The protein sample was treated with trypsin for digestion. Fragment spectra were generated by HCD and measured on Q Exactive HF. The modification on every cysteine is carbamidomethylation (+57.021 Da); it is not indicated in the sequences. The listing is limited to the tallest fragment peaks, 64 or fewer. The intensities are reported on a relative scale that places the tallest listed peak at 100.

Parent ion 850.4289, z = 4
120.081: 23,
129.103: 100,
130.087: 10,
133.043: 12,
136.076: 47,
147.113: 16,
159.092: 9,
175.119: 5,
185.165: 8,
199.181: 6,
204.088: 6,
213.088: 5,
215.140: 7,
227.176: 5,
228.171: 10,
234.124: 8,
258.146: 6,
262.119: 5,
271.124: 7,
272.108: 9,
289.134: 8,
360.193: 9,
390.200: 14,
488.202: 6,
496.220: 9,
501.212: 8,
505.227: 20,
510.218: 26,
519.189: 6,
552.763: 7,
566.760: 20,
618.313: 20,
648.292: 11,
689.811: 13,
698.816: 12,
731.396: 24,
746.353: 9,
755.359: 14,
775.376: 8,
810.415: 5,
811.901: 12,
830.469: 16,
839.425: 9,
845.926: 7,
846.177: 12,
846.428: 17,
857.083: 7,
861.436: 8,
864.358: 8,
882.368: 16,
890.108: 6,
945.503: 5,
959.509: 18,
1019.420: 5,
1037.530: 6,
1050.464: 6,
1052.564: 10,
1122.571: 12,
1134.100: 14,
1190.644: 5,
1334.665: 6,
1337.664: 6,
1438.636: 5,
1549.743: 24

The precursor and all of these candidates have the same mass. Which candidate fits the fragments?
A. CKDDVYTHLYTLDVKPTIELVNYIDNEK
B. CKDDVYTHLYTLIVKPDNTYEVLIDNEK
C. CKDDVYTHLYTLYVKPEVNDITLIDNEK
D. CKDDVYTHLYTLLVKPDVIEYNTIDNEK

B.

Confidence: 99%
Labelled peaks: 147.113 = y1 +K, 390.200 = y3 +NE, 505.227 = y4 +D, 618.313 = y5 +I, 731.396 = y6 +L, 830.469 = y7 +V, 959.509 = y8 +E, 1122.571 = y9 +Y, 1337.664 = y11 +NT, 1549.743 = y13 +PD, 775.376 = y13^2, 839.425 = y14^2 +K, 945.503 = y16^2 +IV, 1052.564 = y18^2 +TL, 1134.100 = y19^2 +Y, 1190.644 = y20^2 +L, 1037.530 = y26^3, 289.134 = b2 +CK, 519.189 = b4 +DD, 882.368 = b7 +VYT, 1019.420 = b8 +H, 510.218 = b8^2, 566.760 = b9^2 +L, 648.292 = b10^2 +Y, 698.816 = b11^2 +T, 755.359 = b12^2 +L, 811.901 = b13^2 +I, 861.436 = b14^2 +V, 857.083 = b21^3, 1334.665 = b22^2 +V, 890.108 = b22^3, 129.103 = y1-H2O, 130.087 = y1-NH3, 258.146 = y2-H2O, 488.202 = y4-NH3, 271.124 = b2-H2O, 272.108 = b2-NH3, 864.358 = b7-H2O, 501.212 = b8-H2O^2, 689.811 = b11-H2O^2, 746.353 = b12-H2O^2, 133.043 = a1, 845.926 = precursor-H2O^4, 846.177 = precursor-NH3^4, 199.181 = internal-LI-CO, 213.088 = internal-PD, 215.140 = internal-TL, 227.176 = internal-LI, 228.171 = internal-VK, 136.076 = Imm-Y, 846.428 = precursor-NH3^4+i